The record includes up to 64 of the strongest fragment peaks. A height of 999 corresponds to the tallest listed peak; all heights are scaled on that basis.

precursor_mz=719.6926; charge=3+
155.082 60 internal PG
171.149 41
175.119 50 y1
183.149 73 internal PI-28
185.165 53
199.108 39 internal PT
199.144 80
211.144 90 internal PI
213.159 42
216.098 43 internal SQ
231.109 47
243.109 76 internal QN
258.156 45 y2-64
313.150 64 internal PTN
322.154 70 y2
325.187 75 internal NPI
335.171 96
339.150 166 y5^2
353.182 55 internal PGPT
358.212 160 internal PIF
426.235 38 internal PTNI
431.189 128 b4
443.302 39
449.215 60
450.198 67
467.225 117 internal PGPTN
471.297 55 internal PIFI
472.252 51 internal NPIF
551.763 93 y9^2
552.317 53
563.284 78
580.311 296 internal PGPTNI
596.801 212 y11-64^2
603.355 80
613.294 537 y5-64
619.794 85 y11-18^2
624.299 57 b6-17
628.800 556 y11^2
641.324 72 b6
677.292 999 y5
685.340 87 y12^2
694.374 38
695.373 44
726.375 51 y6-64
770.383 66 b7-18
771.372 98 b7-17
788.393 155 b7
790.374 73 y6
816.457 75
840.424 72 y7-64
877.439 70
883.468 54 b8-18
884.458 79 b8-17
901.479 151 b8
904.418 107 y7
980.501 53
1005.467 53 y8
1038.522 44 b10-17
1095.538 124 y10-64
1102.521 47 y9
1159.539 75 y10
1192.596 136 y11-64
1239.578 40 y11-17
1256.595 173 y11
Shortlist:
1) TSQNPIFIPGPTNIPEEM[+15.9949]R | 99%
Modifications: oxidation on M18
Molecular formula: C94H149N25O31S
Theoretical neutral mass: 2156.0572 Da
Error: -0.6 ppm
Bond coverage: 12 of 18
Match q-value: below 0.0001
Organism: Paracoccus denitrificans
Stretches of unproven order: T1-N4, P5-I6, P15-E17

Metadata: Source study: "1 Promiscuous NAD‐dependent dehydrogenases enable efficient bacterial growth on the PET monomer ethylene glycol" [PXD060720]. Material from Paracoccus denitrificans SD1 was analysed. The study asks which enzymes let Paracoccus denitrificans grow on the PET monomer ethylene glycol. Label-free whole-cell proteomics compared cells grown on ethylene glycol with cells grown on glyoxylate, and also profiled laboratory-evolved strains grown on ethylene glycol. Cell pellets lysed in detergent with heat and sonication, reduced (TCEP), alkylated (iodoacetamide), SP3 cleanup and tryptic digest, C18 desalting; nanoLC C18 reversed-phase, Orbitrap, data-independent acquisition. The sample: material: cells. Cleaved with trypsin. Spectra were acquired by HCD fragmentation; the instrument was Orbitrap Exploris 480.